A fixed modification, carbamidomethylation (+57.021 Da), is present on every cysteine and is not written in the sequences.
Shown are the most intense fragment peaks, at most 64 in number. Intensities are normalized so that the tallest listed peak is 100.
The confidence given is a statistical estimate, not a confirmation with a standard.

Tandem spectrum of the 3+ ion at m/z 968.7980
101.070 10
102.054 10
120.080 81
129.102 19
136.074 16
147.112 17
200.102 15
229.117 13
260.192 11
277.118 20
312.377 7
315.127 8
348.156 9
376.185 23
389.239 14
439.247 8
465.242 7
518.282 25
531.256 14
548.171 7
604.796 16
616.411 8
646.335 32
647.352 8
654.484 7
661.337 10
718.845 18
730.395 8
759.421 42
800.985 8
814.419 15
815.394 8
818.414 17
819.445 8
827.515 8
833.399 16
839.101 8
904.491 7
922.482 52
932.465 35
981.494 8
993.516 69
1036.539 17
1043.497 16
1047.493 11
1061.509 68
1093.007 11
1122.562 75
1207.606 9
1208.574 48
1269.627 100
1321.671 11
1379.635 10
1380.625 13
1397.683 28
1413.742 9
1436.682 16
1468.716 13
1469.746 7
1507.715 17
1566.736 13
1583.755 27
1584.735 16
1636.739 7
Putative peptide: [+42.0106]-EASYQPIVDYIDAQFEAYLQEELK (0.99)
Calculated monoisotopic mass: 2903.3753 Da; Error: -1.1 ppm; Share of listed intensity explained: 57%; Bond coverage: 13 of 23; Species: Homo sapiens; Precursor neutral mass: 2903.372 Da; Order not shown by the fragments: E1-I11
Ions assigned:
m/z 101.070: immonium Q
m/z 102.054: immonium E
m/z 120.080: immonium F
m/z 129.102: y1-H2O
m/z 136.074: immonium Y
m/z 147.112: y1
m/z 200.102: int(AQ)
m/z 229.117: int(ID)
m/z 260.192: y2
m/z 277.118: int(FE)
m/z 315.127: int(DAQ)
m/z 389.239: y3
m/z 518.282: y4
m/z 646.335: y5
m/z 759.421: y6
m/z 904.491: y7-H2O
m/z 922.482: y7
m/z 993.516: y8
m/z 1122.562: y9
m/z 1269.627: y10
m/z 1397.683: y11
m/z 1468.716: y12
m/z 1507.715: b13
m/z 1566.736: y13-NH3
m/z 1583.755: y13

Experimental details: The sample is from Homo sapiens. Digestion: trypsin. Fragmentation type: HCD.